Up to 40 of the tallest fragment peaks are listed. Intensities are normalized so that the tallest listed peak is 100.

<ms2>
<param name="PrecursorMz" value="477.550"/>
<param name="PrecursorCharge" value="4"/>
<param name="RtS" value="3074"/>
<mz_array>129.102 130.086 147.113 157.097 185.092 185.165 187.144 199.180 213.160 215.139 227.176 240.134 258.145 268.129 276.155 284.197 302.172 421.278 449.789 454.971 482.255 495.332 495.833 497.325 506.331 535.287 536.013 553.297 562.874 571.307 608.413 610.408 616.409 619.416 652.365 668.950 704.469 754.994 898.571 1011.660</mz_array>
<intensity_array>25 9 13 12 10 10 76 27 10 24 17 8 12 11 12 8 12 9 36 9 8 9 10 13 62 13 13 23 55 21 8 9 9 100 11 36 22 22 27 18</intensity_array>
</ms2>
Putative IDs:
1) TLSPTAVLILGPKVIKEK (confidence 0.90)
PTMs: none | Molecular formula: C89H159N21O24 | Monoisotopic mass: 1906.1867 Da | Protein match: BPI fold-containing family B member 1 (BPIFB1, Q8TDL5) | Order taken from the database: T1-L2, P12-K16
Annotation:
m/z 129.102: y1-H2O
m/z 130.086: y1-NH3
m/z 147.113: y1
m/z 157.097: int SP-CO
m/z 185.092: int SP
m/z 185.165: int VL-CO
m/z 187.144: a2
m/z 199.180: int LI-CO
m/z 213.160: int VL
m/z 215.139: b2
m/z 227.176: int LI
m/z 258.145: y2-H2O
m/z 276.155: y2
m/z 284.197: int AVL
m/z 302.172: b3
m/z 421.278: y7²⁺
m/z 449.789: y8²⁺
m/z 497.325: y9-H2O²⁺
m/z 506.331: y9²⁺
m/z 536.013: y15³⁺
m/z 553.297: b6-H2O
m/z 562.874: y10²⁺
m/z 571.307: b6
m/z 610.408: y11-H2O²⁺
m/z 619.416: y11²⁺
m/z 652.365: b7-H2O
m/z 668.950: y12²⁺
m/z 704.469: y13²⁺
m/z 754.994: y14²⁺
m/z 898.571: y8
m/z 1011.660: y9

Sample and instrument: Origin (species): Homo sapiens. Ions fragmented via HCD.